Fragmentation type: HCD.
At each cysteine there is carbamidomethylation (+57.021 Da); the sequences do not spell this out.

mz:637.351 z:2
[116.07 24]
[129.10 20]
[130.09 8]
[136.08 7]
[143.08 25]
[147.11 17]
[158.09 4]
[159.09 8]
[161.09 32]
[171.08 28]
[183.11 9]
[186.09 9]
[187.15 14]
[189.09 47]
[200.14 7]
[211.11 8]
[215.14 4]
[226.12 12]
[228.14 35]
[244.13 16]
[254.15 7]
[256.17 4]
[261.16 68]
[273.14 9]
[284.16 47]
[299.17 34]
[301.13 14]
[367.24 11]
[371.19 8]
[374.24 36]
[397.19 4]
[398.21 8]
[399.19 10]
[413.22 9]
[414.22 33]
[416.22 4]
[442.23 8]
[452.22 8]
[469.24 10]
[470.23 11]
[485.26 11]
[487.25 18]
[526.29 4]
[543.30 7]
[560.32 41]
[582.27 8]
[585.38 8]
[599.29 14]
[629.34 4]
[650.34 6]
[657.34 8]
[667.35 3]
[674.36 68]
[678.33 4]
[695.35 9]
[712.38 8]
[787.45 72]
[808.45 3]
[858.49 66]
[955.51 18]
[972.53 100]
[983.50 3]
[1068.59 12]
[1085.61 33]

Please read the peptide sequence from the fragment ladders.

With m/z 637.351 and charge 2+, the precursor has a neutral mass of 1272.687 Da.

y series, C-terminal residue first, counted from water plus a proton (19.018):
y1 147.11: +128.09 = K
y2 261.16: +114.05 = N
y3 374.24: +113.08 = L/I
y4 560.32: +186.08 = W
y5 674.36: +114.04 = N
y6 787.45: +113.09 = L/I
y7 858.49: +71.04 = A
y8 972.53: +114.04 = N
y9 1085.61: +113.08 = L/I
Between the last y ion and the whole peptide (MH+): 188.08 = possibly S + T (order not shown)

b ions read from the N-terminal end; the starting point is a proton (1.007):
b2 189.09: +188.08 = possibly S + T (order not shown)
b4 416.22: +227.13 = possibly A + R, or L/I + N, or Q + V (order not shown)
b5 487.25: +71.03 = A

Combined: [gap 188.08]LNALNWLNK. These steps give only the mass of each gap. Each L may be isoleucine.

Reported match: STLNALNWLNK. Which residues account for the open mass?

188.08: ST, 188.080 by calculation
Its calculated mass is 1272.683 Da, and the precursor gives 1272.687.

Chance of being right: 0.99
Matched peaks:
| m/z | ion |
|---|---|
| 129.10 | y1-H2O |
| 130.09 | y1-NH3 |
| 147.11 | y1 |
| 158.09 | internal NA-CO |
| 159.09 | imm(W) |
| 161.09 | a2 |
| 171.08 | b2-H2O |
| 186.09 | internal NA |
| 187.15 | internal TL-CO |
| 189.09 | b2 |
| 200.14 | internal LN-CO |
| 215.14 | internal TL |
| 228.14 | internal LN |
| 244.13 | y2-NH3 |
| 261.16 | y2 |
| 273.14 | internal NW-CO |
| 284.16 | b3-H2O |
| 299.17 | internal LNA |
| 301.13 | internal NW |
| 374.24 | y3 |
| 398.21 | b4-H2O |
| 399.19 | b4-NH3 |
| 413.22 | internal NALN |
| 414.22 | internal LNW |
| 416.22 | b4 |
| 469.24 | b5-H2O |
| 470.23 | b5-NH3 |
| 485.26 | internal ALNW |
| 487.25 | b5 |
| 560.32 | y4 |
| 657.34 | y5-NH3 |
| 674.36 | y5 |
| 787.45 | y6 |
| 858.49 | y7 |
| 955.51 | y8-NH3 |
| 972.53 | y8 |
| 1068.59 | y9-NH3 |
| 1085.61 | y9 |